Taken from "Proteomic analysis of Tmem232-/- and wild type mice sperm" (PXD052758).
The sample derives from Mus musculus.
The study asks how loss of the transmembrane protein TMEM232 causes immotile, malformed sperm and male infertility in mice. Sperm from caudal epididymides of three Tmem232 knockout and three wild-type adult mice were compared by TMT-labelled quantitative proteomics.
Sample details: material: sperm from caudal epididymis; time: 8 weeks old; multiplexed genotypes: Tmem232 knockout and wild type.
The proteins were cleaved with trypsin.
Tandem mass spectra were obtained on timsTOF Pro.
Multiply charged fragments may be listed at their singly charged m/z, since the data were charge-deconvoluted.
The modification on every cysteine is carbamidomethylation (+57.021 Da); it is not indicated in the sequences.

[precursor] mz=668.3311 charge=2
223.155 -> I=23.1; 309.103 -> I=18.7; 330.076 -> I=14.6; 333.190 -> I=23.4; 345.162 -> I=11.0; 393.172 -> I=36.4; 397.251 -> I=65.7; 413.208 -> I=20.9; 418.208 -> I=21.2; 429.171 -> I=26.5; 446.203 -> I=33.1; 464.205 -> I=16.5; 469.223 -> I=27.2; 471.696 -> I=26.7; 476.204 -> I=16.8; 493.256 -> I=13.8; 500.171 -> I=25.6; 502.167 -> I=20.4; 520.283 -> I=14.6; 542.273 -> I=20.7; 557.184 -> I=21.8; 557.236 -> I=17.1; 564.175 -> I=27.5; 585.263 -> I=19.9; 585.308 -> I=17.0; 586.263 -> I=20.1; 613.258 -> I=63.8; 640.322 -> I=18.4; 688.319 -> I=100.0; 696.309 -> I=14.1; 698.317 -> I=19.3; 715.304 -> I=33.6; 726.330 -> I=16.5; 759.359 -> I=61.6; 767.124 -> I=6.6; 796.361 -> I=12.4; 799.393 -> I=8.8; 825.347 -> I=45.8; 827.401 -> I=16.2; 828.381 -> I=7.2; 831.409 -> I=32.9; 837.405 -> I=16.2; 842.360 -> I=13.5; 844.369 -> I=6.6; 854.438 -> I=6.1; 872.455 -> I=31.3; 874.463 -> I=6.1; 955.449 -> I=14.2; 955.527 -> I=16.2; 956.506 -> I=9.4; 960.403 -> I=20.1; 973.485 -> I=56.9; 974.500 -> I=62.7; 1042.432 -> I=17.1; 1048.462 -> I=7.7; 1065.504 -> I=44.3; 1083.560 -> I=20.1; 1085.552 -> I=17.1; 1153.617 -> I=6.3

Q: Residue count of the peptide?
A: Residue count: 11.

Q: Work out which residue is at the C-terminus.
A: Lysine (K)

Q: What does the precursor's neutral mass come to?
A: Neutral mass: 1334.648 Da; formula: (m/z − 1.00728) × 2.

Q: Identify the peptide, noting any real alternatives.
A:
1) AYQTLACMHIK: almost certain

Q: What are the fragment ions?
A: y5 (688.319), y3 (397.251), y6 (759.359), y8 (973.485), internal YQT (393.172), b4-H2O (446.203), internal ACMH (500.171), y9-H2O^2 (542.273), b10-H2O^2 (586.263), b4 (464.205)

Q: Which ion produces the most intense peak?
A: The peak at m/z 688.319 is assigned to y5, which represents the last 5 residues (CMHIK), charge 1+.

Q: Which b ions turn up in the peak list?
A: b4.

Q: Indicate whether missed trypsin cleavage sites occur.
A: No.